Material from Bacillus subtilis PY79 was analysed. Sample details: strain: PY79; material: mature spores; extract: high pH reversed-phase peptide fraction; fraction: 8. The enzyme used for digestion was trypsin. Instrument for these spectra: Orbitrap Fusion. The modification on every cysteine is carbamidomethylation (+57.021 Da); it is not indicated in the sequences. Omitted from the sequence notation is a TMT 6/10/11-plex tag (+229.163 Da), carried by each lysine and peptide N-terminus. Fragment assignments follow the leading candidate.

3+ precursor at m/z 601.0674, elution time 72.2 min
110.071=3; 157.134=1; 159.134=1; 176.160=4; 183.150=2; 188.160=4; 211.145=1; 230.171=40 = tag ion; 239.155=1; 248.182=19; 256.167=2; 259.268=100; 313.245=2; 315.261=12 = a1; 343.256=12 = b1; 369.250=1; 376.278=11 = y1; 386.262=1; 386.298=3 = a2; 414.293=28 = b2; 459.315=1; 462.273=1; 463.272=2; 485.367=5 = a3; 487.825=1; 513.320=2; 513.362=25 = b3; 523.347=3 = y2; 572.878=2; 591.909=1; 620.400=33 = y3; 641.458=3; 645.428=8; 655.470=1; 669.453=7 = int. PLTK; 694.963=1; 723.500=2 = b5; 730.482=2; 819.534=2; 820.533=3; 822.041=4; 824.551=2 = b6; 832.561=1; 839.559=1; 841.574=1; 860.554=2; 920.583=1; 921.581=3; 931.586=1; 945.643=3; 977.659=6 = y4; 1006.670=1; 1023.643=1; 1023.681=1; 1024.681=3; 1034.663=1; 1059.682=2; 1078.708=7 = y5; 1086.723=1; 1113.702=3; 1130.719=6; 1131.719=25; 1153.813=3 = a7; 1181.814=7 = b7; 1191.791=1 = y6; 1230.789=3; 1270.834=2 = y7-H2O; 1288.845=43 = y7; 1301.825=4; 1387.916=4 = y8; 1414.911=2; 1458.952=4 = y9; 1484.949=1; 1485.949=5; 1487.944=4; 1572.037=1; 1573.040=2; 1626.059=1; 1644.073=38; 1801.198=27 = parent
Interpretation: IAVPLTKPFK (99%)
PTMs: only the fixed ones; Formula: C79[13C]12H152N15[15N]3O18; Share of listed intensity explained: 49%; Taxon: Bacillus subtilis; Residues the ladder does not order: none